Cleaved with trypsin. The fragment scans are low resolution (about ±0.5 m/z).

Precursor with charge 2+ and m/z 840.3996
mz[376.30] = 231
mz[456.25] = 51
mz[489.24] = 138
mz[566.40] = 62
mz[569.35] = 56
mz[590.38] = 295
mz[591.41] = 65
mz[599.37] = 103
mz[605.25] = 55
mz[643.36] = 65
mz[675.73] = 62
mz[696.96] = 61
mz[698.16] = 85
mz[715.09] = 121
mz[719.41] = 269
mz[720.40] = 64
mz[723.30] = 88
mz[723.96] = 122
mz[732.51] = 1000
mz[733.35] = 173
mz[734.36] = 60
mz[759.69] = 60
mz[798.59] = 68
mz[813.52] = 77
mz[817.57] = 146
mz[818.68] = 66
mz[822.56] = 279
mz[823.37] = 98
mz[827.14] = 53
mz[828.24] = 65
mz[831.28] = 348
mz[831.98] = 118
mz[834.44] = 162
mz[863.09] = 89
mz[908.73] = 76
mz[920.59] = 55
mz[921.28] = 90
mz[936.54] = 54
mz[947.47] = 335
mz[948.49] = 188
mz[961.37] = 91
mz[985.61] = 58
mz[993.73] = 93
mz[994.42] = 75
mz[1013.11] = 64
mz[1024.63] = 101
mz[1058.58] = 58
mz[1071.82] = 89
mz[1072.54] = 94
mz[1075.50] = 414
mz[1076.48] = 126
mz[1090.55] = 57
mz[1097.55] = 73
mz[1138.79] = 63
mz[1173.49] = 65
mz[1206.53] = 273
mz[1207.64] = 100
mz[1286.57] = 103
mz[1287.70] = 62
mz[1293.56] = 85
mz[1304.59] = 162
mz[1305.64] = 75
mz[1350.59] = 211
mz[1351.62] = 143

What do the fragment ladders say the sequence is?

The precursor appears at m/z 840.3996 with charge 2+; its neutral mass is 1678.785 Da.

y series from the C-terminal end, starting value H2O + H+ (19.018):
y? 376.30: +357.28 = unidentified residues
y? 489.24: +112.94 = L/I
y? 590.38: +101.14 = T
y? 719.41: +129.03 = E
y? 834.44: +115.03 = D
y? 947.47: +113.03 = L/I
y? 1075.50: +128.03 = K/Q
y? 1206.53: +131.03 = M
y? 1293.56: +87.03 = S
y? 1350.59: +57.03 = G
Remainder from the last y ion to MH+: 329.20 = unidentified residues

Beginning at a proton (1.007), read the b ions from the N-terminus:
b? 605.25: +604.24 = unidentified residues
b? 733.35: +128.10 = K/Q
b? 961.37: +228.02 = tentatively D + L/I, or E + V, or M + P, or N + N, order unknown
b? 1090.55: +129.18 = E
b? 1304.59: +214.04 = tentatively D + V, or L/I + T, order unknown
End of the b ladder to MH+ - H2O: 357.19 = unidentified residues

What the steps support is (329.20 Da)GSM(K/Q)LDETL(357.28 Da); they leave the rest open. Read L as L or I.

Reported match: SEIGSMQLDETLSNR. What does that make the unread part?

SEI accounts for the 329.20 gap (calc. 329.159).
SNR accounts for the 357.28 gap (calc. 357.176).
Total: 1678.783 Da calculated, 1678.785 Da from the precursor.

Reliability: high, 99%
Assignments: 376.30 is y3, 456.25 is b5-H2O, 489.24 is y4, 590.38 is y5, 591.41 is y5 M+1, 605.25 is b6, 675.73 is y12++, 719.41 is y6, 720.40 is y6 M+1, 723.30 is y13-H2O++, 732.51 is y13++, 733.35 is b7, 734.36 is b7 M+1, 831.28 is parent-H2O++, 834.44 is y7, 947.47 is y8, 948.49 is y8 M+1, 961.37 is b9, 1058.58 is y9-NH3, 1072.54 is b10-H2O, 1075.50 is y9, 1076.48 is y9 M+1, 1090.55 is b10, 1173.49 is b11-H2O, 1206.53 is y10, 1207.64 is y10 M+1, 1286.57 is b12-H2O, 1293.56 is y11, 1304.59 is b12, 1305.64 is b12 M+1, 1350.59 is y12, 1351.62 is y12 M+1